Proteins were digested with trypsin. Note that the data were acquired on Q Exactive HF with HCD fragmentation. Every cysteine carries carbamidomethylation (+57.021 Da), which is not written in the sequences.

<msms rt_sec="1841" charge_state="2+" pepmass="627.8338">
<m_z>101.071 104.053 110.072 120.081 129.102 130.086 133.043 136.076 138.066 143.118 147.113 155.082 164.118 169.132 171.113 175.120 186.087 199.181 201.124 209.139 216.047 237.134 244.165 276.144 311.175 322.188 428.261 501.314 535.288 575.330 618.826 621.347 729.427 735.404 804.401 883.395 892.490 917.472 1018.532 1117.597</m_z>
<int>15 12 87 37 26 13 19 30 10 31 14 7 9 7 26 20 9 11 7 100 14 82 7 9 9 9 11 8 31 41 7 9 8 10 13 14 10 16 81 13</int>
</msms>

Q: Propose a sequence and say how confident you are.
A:
* HVTINDFPVGR (0.99)

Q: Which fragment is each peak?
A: 175.120 y1 +R | 428.261 y4 +PVG | 575.330 y5 +F | 804.401 y7 +ND | 1018.532 y9 +TI | 1117.597 y10 +V | 237.134 b2 +HV | 209.139 a2 | 618.826 parent-H2O^2+ | 201.124 int. VT | 110.072 imm H | 120.081 imm F

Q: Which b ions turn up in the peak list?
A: b2.

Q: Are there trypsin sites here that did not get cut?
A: There are none.

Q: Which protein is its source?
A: Peroxiredoxin 1/thioredoxin peroxidase (QR46_1347, A0A132NX20), residues 204 to 214.